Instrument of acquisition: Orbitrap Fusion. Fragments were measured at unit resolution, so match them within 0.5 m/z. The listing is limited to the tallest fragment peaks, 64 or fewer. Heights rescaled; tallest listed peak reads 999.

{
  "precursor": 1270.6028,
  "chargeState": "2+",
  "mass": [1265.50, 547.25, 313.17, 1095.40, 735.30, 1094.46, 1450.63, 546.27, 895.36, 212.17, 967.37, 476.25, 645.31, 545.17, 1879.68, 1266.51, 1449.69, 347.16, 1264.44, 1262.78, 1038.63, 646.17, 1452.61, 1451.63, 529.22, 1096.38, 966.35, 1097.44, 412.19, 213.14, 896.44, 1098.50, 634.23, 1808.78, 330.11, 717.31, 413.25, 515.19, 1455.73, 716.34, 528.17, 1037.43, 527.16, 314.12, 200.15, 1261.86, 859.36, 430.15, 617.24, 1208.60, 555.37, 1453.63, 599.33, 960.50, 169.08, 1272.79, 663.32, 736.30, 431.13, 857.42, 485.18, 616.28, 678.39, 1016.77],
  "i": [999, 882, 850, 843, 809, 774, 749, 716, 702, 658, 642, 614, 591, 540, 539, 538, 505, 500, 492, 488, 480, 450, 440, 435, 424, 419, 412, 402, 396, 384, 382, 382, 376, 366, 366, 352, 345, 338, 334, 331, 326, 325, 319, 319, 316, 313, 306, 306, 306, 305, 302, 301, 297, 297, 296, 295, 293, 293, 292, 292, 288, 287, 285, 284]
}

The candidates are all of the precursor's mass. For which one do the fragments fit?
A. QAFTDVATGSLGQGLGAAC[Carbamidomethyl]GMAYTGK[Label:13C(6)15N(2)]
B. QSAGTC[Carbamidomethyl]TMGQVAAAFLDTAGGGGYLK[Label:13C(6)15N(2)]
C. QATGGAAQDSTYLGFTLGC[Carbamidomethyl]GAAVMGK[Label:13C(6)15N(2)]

A; QAFTDVATGSLGQGLGAAC[Carbamidomethyl]GMAYTGK[Label:13C(6)15N(2)].

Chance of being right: 98%
Peaks accounted for: 212.17 [y2]; 313.17 [y3]; 476.25 [y4]; 547.25 [y5]; 678.39 [y6]; 735.30 [y7]; 895.36 [y8]; 966.35 [y9]; 1037.43 [y10]; 1094.46 [y11]; 1264.44 [y13]; 1449.69 [y15]; 200.15 [b2]; 347.16 [b3]; 330.11 [b3-NH3]; 430.15 [b4-H2O]; 545.17 [b5-H2O]; 645.31 [b6-NH3]; 716.34 [b7-NH3]; 960.50 [b10-H2O]; 1261.86 [prec-H2O++]; 736.30 [y7 isotope]; 896.44 [y8 isotope]